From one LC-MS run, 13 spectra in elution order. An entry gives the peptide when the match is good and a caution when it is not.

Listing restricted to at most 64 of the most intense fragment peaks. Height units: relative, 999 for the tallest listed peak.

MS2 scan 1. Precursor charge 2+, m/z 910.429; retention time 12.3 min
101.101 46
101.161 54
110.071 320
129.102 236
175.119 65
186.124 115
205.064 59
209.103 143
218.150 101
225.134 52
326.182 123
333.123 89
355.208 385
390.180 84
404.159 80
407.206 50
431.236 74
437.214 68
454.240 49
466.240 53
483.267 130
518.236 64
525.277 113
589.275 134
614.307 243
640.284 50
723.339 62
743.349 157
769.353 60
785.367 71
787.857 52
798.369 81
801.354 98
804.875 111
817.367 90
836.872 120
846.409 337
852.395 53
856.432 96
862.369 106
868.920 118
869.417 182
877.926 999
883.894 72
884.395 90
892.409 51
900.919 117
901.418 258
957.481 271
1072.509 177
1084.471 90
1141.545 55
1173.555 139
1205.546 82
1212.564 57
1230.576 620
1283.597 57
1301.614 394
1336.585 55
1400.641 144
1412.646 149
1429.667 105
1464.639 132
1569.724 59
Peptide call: GKGM[Oxidation]QAGTDTLEMQHAK selected as M+1 - almost certain
Precursor neutral mass: 1818.843 Da (M+1 peak)
Ion assignments:
* 218.150 = y(2)
* 355.208 = y(3)
* 483.267 = y(4)
* 614.307 = y(5)
* 743.349 = y(6)
* 856.432 = y(7)
* 957.481 = y(8)
* 1072.509 = y(9)
* 1173.555 = y(10)
* 1230.576 = y(11)
* 1301.614 = y(12)
* 1429.667 = y(13)
* 817.367 = y(15)++
* 186.124 = b(2)
* 390.180 = b(4)
* 518.236 = b(5)
* 589.275 = b(6)
* 862.369 = b(9)
* 1205.546 = b(12)
* 1336.585 = b(13)
* 1464.639 = b(14)
* 801.354 = b(15)++
* 836.872 = b(16)++
* 129.102 = y(1)-H2O
* 466.240 = y(4)-NH3
* 1212.564 = y(11)-H2O
* 1283.597 = y(12)-H2O
* 1412.646 = y(13)-NH3
* 1569.724 = y(15)-CH4SO
* 785.367 = y(15)-CH4SO++
* 225.134 = b(3)-H2O
* 326.182 = b(4)-CH4SO
* 454.240 = b(5)-CH4SO
* 525.277 = b(6)-CH4SO
* 798.369 = b(9)-CH4SO
* 1141.545 = b(12)-CH4SO
* 1400.641 = b(14)-CH4SO
* 877.926 = p-CH4SO++
* 900.919 = p-H2O++
* 901.418 = p-NH3++
* 205.064 = int. GM[Oxidation]
* 209.103 = int. HA
* 333.123 = int. GM[Oxidation]Q
* 404.159 = int. GM[Oxidation]QA
* 110.071 = immonium H

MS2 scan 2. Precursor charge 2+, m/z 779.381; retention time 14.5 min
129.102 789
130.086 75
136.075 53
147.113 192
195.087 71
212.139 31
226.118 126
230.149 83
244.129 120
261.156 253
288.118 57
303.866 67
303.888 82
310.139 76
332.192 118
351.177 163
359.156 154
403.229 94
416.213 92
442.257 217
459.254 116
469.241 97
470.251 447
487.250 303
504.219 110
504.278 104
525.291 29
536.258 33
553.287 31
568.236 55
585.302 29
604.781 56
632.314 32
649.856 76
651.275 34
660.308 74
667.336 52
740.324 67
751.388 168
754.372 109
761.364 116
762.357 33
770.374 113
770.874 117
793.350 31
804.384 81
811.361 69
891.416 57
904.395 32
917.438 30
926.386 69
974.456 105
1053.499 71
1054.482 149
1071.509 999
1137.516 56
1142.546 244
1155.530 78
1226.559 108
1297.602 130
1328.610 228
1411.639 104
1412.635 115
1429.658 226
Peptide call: KTGQ[Deamidated]APGYSYTAANK - almost certain
Precursor neutral mass: 1556.747 Da
Ion assignments:
* 147.113 = y(1)
* 261.156 = y(2)
* 332.192 = y(3)
* 403.229 = y(4)
* 504.278 = y(5)
* 667.336 = y(6)
* 754.372 = y(7)
* 917.438 = y(8)
* 974.456 = y(9)
* 1071.509 = y(10)
* 536.258 = y(10)++
* 1142.546 = y(11)
* 1328.610 = y(13)
* 1429.658 = y(14)
* 230.149 = b(2)
* 416.213 = b(4)
* 487.250 = b(5)
* 804.384 = b(8)
* 891.416 = b(9)
* 1054.482 = b(10)
* 1155.530 = b(11)
* 1226.559 = b(12)
* 1297.602 = b(13)
* 1411.639 = b(14)
* 129.102 = y(1)-H2O
* 130.086 = y(1)-NH3
* 244.129 = y(2)-NH3
* 1053.499 = y(10)-H2O
* 1412.635 = y(14)-NH3
* 212.139 = b(2)-H2O
* 469.241 = b(5)-H2O
* 1137.516 = b(11)-H2O
* 604.781 = b(12)-H2O++
* 459.254 = a(5)
* 770.374 = p-H2O++
* 226.118 = int. APG
* 288.118 = int. TGQ[Deamidated]
* 359.156 = int. TGQ[Deamidated]A
* 568.236 = int. PGYSY
* 136.075 = immonium Y
* 770.874 = p-H2O++ isotope

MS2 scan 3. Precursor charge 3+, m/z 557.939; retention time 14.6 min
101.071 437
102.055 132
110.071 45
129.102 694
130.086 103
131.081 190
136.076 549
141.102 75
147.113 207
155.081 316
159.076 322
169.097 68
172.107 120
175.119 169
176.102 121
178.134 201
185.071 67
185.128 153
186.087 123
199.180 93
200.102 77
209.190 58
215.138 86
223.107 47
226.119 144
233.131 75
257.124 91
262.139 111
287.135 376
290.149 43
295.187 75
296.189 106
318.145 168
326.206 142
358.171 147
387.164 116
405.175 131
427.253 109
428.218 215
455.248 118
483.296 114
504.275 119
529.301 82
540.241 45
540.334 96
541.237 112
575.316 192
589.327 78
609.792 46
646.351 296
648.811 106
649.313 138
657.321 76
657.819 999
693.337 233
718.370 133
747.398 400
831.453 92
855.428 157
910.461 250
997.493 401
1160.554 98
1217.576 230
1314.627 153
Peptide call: TGQAPGYSYTAANKN[Deamidated]K - highly likely
Precursor neutral mass: 1670.795 Da
Ion assignments:
* 147.113 = y(1)
* 262.139 = y(2)
* 504.275 = y(4)
* 575.316 = y(5)
* 646.351 = y(6)
* 747.398 = y(7)
* 910.461 = y(8)
* 997.493 = y(9)
* 1160.554 = y(10)
* 1217.576 = y(11)
* 1314.627 = y(12)
* 657.819 = y(12)++
* 693.337 = y(13)++
* 159.076 = b(2)
* 287.135 = b(3)
* 358.171 = b(4)
* 129.102 = y(1)-H2O
* 130.086 = y(1)-NH3
* 648.811 = y(12)-H2O++
* 131.081 = a(2)
* 141.102 = int. AP-CO
* 155.081 = int. PG
* 169.097 = int. AP
* 172.107 = int. QA-CO
* 186.087 = int. GQ
* 200.102 = int. QA
* 226.119 = int. APG
* 257.124 = int. GQA
* 318.145 = int. PGY
* 405.175 = int. PGYS
* 101.071 = immonium Q
* 136.076 = immonium Y
* 649.313 = y(12)-H2O++ isotope

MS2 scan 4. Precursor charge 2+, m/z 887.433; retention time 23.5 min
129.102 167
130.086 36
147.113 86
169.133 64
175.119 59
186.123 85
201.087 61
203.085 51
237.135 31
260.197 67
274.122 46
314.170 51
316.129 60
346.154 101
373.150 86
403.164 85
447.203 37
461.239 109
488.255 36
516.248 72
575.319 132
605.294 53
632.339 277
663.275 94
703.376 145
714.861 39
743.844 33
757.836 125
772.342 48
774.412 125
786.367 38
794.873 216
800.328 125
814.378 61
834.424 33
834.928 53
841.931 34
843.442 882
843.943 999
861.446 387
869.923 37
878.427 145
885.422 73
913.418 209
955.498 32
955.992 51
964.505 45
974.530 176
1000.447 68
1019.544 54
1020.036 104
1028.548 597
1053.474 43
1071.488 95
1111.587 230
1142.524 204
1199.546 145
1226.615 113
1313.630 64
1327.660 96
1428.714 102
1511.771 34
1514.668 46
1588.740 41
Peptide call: GKC[Carbamidomethyl]TTDHISAAGPW[Dioxidation]LK - highly likely
Precursor neutral mass: 1772.851 Da
Ion assignments:
* 147.113 = y(1)
* 260.197 = y(2)
* 575.319 = y(4)
* 632.339 = y(5)
* 703.376 = y(6)
* 774.412 = y(7)
* 861.446 = y(8)
* 974.530 = y(9)
* 1111.587 = y(10)
* 1226.615 = y(11)
* 1327.660 = y(12)
* 1428.714 = y(13)
* 714.861 = y(13)++
* 1588.740 = y(14)
* 794.873 = y(14)++
* 186.123 = b(2)
* 346.154 = b(3)
* 447.203 = b(4)
* 663.275 = b(6)
* 800.328 = b(7)
* 913.418 = b(8)
* 1000.447 = b(9)
* 1071.488 = b(10)
* 1142.524 = b(11)
* 1199.546 = b(12)
* 1514.668 = b(14)
* 757.836 = b(14)++
* 814.378 = b(15)++
* 129.102 = y(1)-H2O
* 130.086 = y(1)-NH3
* 461.239 = y(3)-NH3
* 843.442 = y(8)-H2O
* 605.294 = y(11)-NH3++
* 786.367 = y(14)-NH3++
* 1053.474 = b(10)-H2O
* 772.342 = a(7)
* 885.422 = a(8)
* 878.427 = p-H2O++
* 316.129 = int. PW[Dioxidation]
* 373.150 = int. GPW[Dioxidation]

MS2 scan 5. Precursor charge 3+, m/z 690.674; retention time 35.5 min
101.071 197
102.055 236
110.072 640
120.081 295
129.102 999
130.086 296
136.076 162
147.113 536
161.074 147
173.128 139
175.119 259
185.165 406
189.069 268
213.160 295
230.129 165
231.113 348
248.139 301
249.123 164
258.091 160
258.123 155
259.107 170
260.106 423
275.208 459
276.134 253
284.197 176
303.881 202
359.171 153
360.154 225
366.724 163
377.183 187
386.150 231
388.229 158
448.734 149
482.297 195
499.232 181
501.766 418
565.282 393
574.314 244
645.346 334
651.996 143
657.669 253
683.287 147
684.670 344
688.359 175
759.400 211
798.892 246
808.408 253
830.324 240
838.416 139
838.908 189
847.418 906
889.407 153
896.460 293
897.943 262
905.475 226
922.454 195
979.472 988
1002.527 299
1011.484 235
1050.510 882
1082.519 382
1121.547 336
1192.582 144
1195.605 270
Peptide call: QFTPC[Carbamidomethyl]QLLADHANSPN[Deamidated]KK - highly likely
Precursor neutral mass: 2069.000 Da
Ion assignments:
* 147.113 = y(1)
* 275.208 = y(2)
* 574.314 = y(5)
* 688.359 = y(6)
* 759.400 = y(7)
* 896.460 = y(8)
* 448.734 = y(8)++
* 1011.484 = y(9)
* 1082.519 = y(10)
* 1195.605 = y(11)
* 798.892 = y(14)++
* 847.418 = y(15)++
* 565.282 = y(15)+++
* 897.943 = y(16)++
* 276.134 = b(2)
* 377.183 = b(3)
* 129.102 = y(1)-H2O
* 130.086 = y(1)-NH3
* 838.416 = y(15)-H2O++
* 838.908 = y(15)-NH3++
* 258.123 = b(2)-H2O
* 259.107 = b(2)-NH3
* 359.171 = b(3)-H2O
* 360.154 = b(3)-NH3
* 889.407 = b(16)-H2O++
* 101.071 = a(1)
* 248.139 = a(2)
* 684.670 = p-H2O+++
* 231.113 = int. FT-H2O
* 249.123 = int. FT
* 258.091 = int. PC[Carbamidomethyl]
* 386.150 = int. PC[Carbamidomethyl]Q
* 499.232 = int. PC[Carbamidomethyl]QL
* 110.072 = immonium H
* 120.081 = immonium F

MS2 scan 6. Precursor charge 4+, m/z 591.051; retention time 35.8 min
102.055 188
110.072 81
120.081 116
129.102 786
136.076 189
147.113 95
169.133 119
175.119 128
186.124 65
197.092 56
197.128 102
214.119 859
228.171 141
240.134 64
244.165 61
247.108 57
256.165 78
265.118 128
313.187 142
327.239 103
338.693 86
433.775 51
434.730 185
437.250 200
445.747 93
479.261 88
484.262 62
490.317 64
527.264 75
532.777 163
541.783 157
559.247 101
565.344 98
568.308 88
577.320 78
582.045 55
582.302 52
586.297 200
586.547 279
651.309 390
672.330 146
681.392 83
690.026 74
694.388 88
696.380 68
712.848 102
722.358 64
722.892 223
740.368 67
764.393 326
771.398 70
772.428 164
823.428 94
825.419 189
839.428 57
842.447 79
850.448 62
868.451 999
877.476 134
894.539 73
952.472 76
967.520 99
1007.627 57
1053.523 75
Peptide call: EYYRKPVEELTEEEKYVR selected as M+1 - almost certain
Precursor neutral mass: 2360.175 Da (M+1 peak)
Ion assignments:
* 175.119 = y(1)
* 437.250 = y(3)
* 565.344 = y(4)
* 694.388 = y(5)
* 823.428 = y(6)
* 952.472 = y(7)
* 1053.523 = y(8)
* 527.264 = y(8)++
* 712.848 = y(11)++
* 690.026 = y(16)+++
* 740.368 = b(5)
* 338.693 = y(5)-H2O++
* 722.358 = b(5)-H2O
* 102.055 = a(1)
* 265.118 = a(2)
* 586.297 = p-H2O++++
* 586.547 = p-NH3++++
* 136.076 = immonium Y

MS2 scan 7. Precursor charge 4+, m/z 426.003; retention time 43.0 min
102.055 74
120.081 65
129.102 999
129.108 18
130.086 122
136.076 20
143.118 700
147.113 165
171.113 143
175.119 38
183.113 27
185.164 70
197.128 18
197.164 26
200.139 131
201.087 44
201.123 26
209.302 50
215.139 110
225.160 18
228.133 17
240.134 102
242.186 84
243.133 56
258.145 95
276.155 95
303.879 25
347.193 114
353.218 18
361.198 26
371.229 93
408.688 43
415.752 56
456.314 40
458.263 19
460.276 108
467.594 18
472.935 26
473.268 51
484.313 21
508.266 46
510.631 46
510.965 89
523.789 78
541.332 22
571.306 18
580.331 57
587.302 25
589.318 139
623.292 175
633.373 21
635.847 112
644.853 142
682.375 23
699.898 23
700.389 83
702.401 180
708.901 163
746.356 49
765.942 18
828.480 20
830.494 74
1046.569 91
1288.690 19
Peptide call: AVLKELSEKLELAEK selected as M+1 - almost certain
Precursor neutral mass: 1699.983 Da (M+1 peak)
Ion assignments:
* 147.113 = y(1)
* 276.155 = y(2)
* 347.193 = y(3)
* 460.276 = y(4)
* 589.318 = y(5)
* 702.401 = y(6)
* 830.494 = y(7)
* 415.752 = y(7)++
* 1046.569 = y(9)
* 523.789 = y(9)++
* 580.331 = y(10)++
* 1288.690 = y(11)
* 644.853 = y(11)++
* 708.901 = y(12)++
* 472.935 = y(12)+++
* 510.631 = y(13)+++
* 171.113 = b(2)
* 541.332 = b(5)
* 371.229 = b(7)++
* 129.102 = y(1)-H2O
* 130.086 = y(1)-NH3
* 258.145 = y(2)-H2O
* 571.306 = y(5)-H2O
* 635.847 = y(11)-H2O++
* 699.898 = y(12)-H2O++
* 700.389 = y(12)-NH3++
* 143.118 = a(2)
* 183.113 = int. LS-H2O
* 201.087 = int. AE
* 201.123 = int. LS
* 215.139 = int. EL-CO
* 242.186 = int. LK
* 243.133 = int. EL
* 458.263 = int. KELS
* 484.313 = int. LKEL
* 102.055 = immonium E
* 473.268 = y(12)+++ isotope
* 510.965 = y(13)+++ isotope

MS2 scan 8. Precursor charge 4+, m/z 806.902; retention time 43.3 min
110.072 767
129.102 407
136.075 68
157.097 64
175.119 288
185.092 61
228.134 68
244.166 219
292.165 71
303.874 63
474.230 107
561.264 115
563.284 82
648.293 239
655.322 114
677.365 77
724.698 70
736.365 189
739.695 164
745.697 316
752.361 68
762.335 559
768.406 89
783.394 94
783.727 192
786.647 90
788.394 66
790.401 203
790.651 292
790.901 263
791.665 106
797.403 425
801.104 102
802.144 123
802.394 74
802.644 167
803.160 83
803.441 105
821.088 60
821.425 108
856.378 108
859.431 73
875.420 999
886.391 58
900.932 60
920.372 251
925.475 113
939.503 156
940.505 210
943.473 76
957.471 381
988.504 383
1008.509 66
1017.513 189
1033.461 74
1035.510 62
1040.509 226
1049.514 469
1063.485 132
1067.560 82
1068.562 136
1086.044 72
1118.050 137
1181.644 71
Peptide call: AREEAM[Oxidation]TDLPAGDRLTGIPSHILNSSPSDR selected as M+2 - highly likely
Precursor neutral mass: 3223.579 Da (M+2 peak)
Ion assignments:
* 175.119 = y(1)
* 474.230 = y(4)
* 561.264 = y(5)
* 648.293 = y(6)
* 762.335 = y(7)
* 875.420 = y(8)
* 988.504 = y(9)
* 563.284 = y(10)++
* 655.322 = y(12)++
* 790.901 = y(15)++
* 768.406 = y(22)+++
* 920.372 = b(8)
* 1033.461 = b(9)
* 900.932 = b(17)++
* 957.471 = b(18)++
* 1049.514 = b(20)++
* 1118.050 = b(21)++
* 745.697 = b(21)+++
* 783.394 = b(22)+++
* 821.088 = b(23)+++
* 856.378 = b(8)-CH4SO
* 1040.509 = b(20)-H2O++
* 790.401 = p-CH4SO++++
* 802.144 = p-NH3++++
* 157.097 = int. PS-CO
* 185.092 = int. PS
* 228.134 = int. LN
* 110.072 = immonium H
* 783.727 = b(22)+++ isotope
* 790.651 = p-CH4SO++++ isotope
* 802.394 = p-NH3++++ isotope
* 802.644 = p-NH3++++ 2nd isotope
* 821.425 = b(23)+++ isotope

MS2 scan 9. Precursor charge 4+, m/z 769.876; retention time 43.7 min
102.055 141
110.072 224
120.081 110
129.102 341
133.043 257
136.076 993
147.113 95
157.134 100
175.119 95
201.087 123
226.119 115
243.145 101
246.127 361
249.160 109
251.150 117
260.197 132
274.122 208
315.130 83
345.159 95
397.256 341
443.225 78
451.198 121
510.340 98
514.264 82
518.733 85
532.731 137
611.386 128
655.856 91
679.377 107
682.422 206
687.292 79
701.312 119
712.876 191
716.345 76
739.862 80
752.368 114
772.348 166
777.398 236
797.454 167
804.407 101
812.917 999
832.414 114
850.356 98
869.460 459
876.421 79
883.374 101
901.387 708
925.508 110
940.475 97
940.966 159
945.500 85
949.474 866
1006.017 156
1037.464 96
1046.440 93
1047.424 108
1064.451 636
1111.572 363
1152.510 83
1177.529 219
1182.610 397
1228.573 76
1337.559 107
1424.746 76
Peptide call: VDKNDEAEYIC[Carbamidomethyl]IAENKAGEQDATIHLK selected as M+2 - almost certain
Precursor neutral mass: 3075.475 Da (M+2 peak)
Ion assignments:
* 147.113 = y(1)
* 260.197 = y(2)
* 397.256 = y(3)
* 510.340 = y(4)
* 611.386 = y(5)
* 682.422 = y(6)
* 797.454 = y(7)
* 925.508 = y(8)
* 1111.572 = y(10)
* 1182.610 = y(11)
* 655.856 = y(12)++
* 1424.746 = y(13)
* 712.876 = y(13)++
* 777.398 = y(14)++
* 812.917 = y(15)++
* 869.460 = y(16)++
* 949.474 = y(17)++
* 1006.017 = y(18)++
* 701.312 = b(6)
* 772.348 = b(7)
* 901.387 = b(8)
* 451.198 = b(8)++
* 1064.451 = b(9)
* 532.731 = b(9)++
* 1177.529 = b(10)
* 1337.559 = b(11)
* 129.102 = y(1)-H2O
* 804.407 = y(15)-NH3++
* 940.475 = y(17)-H2O++
* 940.966 = y(17)-NH3++
* 883.374 = b(8)-H2O
* 1046.440 = b(9)-H2O
* 1047.424 = b(9)-NH3
* 201.087 = int. EA
* 243.145 = int. KN
* 246.127 = int. IC[Carbamidomethyl]-CO
* 251.150 = int. IH
* 274.122 = int. IC[Carbamidomethyl]
* 315.130 = int. AEN
* 345.159 = int. C[Carbamidomethyl]IA
* 443.225 = int. AENK
* 102.055 = immonium E
* 110.072 = immonium H
* 133.043 = immonium C(cam)
* 136.076 = immonium Y

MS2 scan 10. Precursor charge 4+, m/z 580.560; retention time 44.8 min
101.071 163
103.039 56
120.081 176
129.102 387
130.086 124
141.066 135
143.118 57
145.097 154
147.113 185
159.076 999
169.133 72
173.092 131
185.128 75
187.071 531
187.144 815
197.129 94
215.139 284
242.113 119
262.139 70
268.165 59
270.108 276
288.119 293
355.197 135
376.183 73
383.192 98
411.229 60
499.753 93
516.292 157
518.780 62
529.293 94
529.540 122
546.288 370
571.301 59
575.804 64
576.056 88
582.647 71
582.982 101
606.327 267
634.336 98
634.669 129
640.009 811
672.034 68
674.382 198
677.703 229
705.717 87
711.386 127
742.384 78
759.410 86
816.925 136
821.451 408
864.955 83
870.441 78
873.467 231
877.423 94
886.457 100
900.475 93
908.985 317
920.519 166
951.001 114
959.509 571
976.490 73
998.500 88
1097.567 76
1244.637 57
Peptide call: DATLTALDRGQQQVFKGLNDK selected as M+1 - almost certain
Precursor neutral mass: 2318.211 Da (M+1 peak)
Ion assignments:
* 147.113 = y(1)
* 262.139 = y(2)
* 376.183 = y(3)
* 546.288 = y(5)
* 674.382 = y(6)
* 821.451 = y(7)
* 411.229 = y(7)++
* 920.519 = y(8)
* 759.410 = y(13)++
* 816.925 = y(14)++
* 873.467 = y(15)++
* 582.647 = y(15)+++
* 908.985 = y(16)++
* 606.327 = y(16)+++
* 959.509 = y(17)++
* 640.009 = y(17)+++
* 677.703 = y(18)+++
* 711.386 = y(19)+++
* 187.071 = b(2)
* 288.119 = b(3)
* 129.102 = y(1)-H2O
* 130.086 = y(1)-NH3
* 864.955 = y(15)-NH3++
* 900.475 = y(16)-NH3++
* 951.001 = y(17)-NH3++
* 270.108 = b(3)-H2O
* 383.192 = b(4)-H2O
* 159.076 = a(2)
* 575.804 = p-H2O++++
* 576.056 = p-NH3++++
* 145.097 = int. AT-CO
* 173.092 = int. AT
* 185.128 = int. AL
* 187.144 = int. TL-CO
* 197.129 = int. TL-H2O
* 215.139 = int. TL
* 101.071 = immonium Q
* 120.081 = immonium F
* 582.982 = y(15)+++ isotope

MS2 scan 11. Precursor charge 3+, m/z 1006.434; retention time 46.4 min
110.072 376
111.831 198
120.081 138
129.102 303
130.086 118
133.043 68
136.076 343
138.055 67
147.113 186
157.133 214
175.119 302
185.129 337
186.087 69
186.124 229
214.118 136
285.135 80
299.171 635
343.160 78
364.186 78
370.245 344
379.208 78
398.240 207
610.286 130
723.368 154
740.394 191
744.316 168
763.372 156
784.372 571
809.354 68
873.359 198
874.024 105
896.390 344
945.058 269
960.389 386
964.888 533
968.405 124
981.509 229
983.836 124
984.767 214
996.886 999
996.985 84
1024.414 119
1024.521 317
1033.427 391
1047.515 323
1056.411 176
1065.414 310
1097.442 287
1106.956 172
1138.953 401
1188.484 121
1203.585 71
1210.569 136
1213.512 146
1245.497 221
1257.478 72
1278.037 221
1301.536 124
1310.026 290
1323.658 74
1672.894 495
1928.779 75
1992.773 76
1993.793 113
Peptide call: LANVENVFHPVEC[Carbamidomethyl]SYC[Carbamidomethyl]HSESMM[Oxidation]GFR selected as M+1 - about even; LANVENVFHPVEC[Carbamidomethyl]SYC[Carbamidomethyl]HSESM[Oxidation]MGFR selected as M+1 - about even
These differ only in where the modification sits.
Precursor neutral mass: 3016.280 Da (M+1 peak)
Ion assignments (best match):
* 175.119 = y(1)
* 379.208 = y(3)
* 744.316 = y(6)
* 873.359 = y(7)
* 960.389 = y(8)
* 1097.442 = y(9)
* 1257.478 = y(10)
* 1992.773 = y(16)
* 996.886 = y(16)++
* 1065.414 = y(17)++
* 1138.953 = y(18)++
* 1188.484 = y(19)++
* 1245.497 = y(20)++
* 1310.026 = y(21)++
* 968.405 = y(24)+++
* 185.129 = b(2)
* 299.171 = b(3)
* 398.240 = b(4)
* 740.394 = b(7)
* 1024.521 = b(9)
* 896.390 = y(8)-CH4SO
* 1928.779 = y(16)-CH4SO
* 964.888 = y(16)-CH4SO++
* 1056.411 = y(17)-H2O++
* 1106.956 = y(18)-CH4SO++
* 1213.512 = y(20)-CH4SO++
* 1278.037 = y(21)-CH4SO++
* 723.368 = b(7)-NH3
* 157.133 = a(2)
* 370.245 = a(4)
* 984.767 = p-CH4SO+++
* 186.087 = int. AN
* 186.124 = int. NV-CO
* 214.118 = int. NV
* 285.135 = int. FH
* 343.160 = int. NVE
* 110.072 = immonium H
* 120.081 = immonium F
* 133.043 = immonium C(cam)
* 136.076 = immonium Y
* 1993.793 = y(16) isotope

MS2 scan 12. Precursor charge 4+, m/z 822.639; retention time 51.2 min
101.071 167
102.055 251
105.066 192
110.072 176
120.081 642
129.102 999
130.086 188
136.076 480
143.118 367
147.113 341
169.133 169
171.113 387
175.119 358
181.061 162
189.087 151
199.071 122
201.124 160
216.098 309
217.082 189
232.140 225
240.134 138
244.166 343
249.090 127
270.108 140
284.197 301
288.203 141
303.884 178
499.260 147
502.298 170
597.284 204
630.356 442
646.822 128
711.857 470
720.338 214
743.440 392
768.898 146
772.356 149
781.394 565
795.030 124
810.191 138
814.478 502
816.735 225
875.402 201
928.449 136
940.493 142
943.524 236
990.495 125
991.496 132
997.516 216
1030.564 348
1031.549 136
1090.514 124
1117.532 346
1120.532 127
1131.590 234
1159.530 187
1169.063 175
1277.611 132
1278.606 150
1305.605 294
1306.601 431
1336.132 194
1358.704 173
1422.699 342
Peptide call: AVLASM[Oxidation]DNENMHTPDIGGQGTTSEAIQDVIR selected as M+1 - about even; AVLASMDNENM[Oxidation]HTPDIGGQGTTSEAIQDVIR selected as M+1 - less likely
These differ only in where the modification sits.
Precursor neutral mass: 3286.527 Da (M+1 peak)
Ion assignments (best match):
* 175.119 = y(1)
* 288.203 = y(2)
* 502.298 = y(4)
* 630.356 = y(5)
* 743.440 = y(6)
* 814.478 = y(7)
* 943.524 = y(8)
* 171.113 = b(2)
* 284.197 = b(3)
* 143.118 = a(2)
* 101.071 = immonium Q
* 102.055 = immonium E
* 110.072 = immonium H

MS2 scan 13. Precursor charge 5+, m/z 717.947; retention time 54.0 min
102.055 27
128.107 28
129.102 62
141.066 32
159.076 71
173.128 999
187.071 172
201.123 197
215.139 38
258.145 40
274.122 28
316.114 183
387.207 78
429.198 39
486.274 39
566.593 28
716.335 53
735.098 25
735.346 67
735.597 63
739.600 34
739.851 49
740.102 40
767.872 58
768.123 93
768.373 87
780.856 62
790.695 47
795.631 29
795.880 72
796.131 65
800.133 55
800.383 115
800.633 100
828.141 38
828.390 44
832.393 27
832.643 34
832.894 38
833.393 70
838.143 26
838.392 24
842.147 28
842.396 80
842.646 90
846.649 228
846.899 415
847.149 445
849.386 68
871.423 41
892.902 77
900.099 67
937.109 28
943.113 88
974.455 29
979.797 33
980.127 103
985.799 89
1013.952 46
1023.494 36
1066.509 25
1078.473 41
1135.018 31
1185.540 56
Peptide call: SLGEEIQESLKTLENQSHETLERENQEC[Carbamidomethyl]PR selected as M+2 - almost certain
Precursor neutral mass: 3584.699 Da (M+2 peak)
Ion assignments:
* 716.335 = y(11)++
* 780.856 = y(12)++
* 849.386 = y(13)++
* 566.593 = y(13)+++
* 892.902 = y(14)++
* 1013.952 = y(16)++
* 1078.473 = y(17)++
* 1135.018 = y(18)++
* 1185.540 = y(19)++
* 790.695 = y(19)+++
* 833.393 = y(20)+++
* 900.099 = y(22)+++
* 943.113 = y(23)+++
* 985.799 = y(24)+++
* 1023.494 = y(25)+++
* 1066.509 = y(26)+++
* 201.123 = b(2)
* 258.145 = b(3)
* 173.128 = a(2)
* 316.114 = int. GEE
* 429.198 = int. LGEE
* 102.055 = immonium E

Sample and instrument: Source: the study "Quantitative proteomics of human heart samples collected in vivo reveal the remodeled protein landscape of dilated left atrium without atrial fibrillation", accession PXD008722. The sample originates from Homo sapiens. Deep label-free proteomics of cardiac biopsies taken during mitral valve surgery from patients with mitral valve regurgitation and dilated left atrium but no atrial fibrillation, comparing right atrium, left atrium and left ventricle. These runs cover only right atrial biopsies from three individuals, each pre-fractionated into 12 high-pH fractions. Tissue homogenized, TCA precipitated, reduced/alkylated, Lys-C/trypsin in-solution digest, C18 SepPak desalting, high-pH reversed-phase prefractionation into 12 fractions; nano-LC C18 1 h gradient, Q Exactive HF, positive ESI, data-dependent Top12 HCD. The sample was digested using trypsin. The fragments were produced by HCD.